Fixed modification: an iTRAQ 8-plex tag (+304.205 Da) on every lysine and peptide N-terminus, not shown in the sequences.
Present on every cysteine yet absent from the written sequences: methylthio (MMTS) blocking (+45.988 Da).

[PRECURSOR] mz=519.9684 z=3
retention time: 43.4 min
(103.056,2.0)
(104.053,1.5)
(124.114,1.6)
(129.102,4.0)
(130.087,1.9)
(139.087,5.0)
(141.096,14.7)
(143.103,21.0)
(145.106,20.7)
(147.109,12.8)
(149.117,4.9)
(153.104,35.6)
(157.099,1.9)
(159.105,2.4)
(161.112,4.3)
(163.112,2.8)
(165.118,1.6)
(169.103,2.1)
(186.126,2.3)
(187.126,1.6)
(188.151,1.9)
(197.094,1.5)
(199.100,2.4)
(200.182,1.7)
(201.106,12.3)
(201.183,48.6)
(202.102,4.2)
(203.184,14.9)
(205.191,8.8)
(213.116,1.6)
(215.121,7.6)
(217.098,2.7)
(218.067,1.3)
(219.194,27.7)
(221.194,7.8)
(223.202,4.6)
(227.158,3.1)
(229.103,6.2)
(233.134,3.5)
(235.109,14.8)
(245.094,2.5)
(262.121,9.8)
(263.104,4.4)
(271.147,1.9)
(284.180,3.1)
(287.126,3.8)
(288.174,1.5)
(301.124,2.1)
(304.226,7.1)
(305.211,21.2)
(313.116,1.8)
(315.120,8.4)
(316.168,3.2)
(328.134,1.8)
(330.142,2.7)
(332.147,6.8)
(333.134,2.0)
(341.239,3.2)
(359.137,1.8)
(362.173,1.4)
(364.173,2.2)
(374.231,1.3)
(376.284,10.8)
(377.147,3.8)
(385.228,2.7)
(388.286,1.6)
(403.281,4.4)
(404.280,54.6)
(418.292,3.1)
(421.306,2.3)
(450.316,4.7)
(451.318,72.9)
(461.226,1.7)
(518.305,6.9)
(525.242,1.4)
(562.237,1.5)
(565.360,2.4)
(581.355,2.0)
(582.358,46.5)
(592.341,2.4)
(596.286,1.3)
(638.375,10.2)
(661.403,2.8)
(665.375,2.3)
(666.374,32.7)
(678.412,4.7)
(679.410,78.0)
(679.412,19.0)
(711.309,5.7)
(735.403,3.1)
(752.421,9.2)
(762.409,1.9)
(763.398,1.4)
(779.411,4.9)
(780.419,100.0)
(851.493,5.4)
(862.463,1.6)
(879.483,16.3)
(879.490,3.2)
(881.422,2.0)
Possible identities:
- VDFNVPMK (99%)
Elemental formula: C57[13C]14H116N16[15N]2O18S
Monoisotopic mass: 1556.8846 Da
Error: -0.8 ppm
Backbone bonds with an ion: 6 of 7
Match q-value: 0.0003
Neutral mass: 1556.883 Da
Residues the ladder does not order: D2-F3
Explained peaks: b4 780.42 | y1 451.32 | b1 404.28 | y2 582.36 | b3 666.37 | intact tag 305.21 | y3 679.41 | a1 376.28 | a3 638.38 | a4 752.42 | a5 851.49 | internal-DFN 377.15 | b5 879.49 | y3-H2O 661.40 | b4-H2O 762.41 | b5-NH3 862.46 | M immonium 104.05 | b4-NH3 763.40

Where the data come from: Derived from Homo sapiens. Experimental condition: strain: Calu-3; material: cells. Proteins were digested with trypsin. The instrument used was TripleTOF 5600.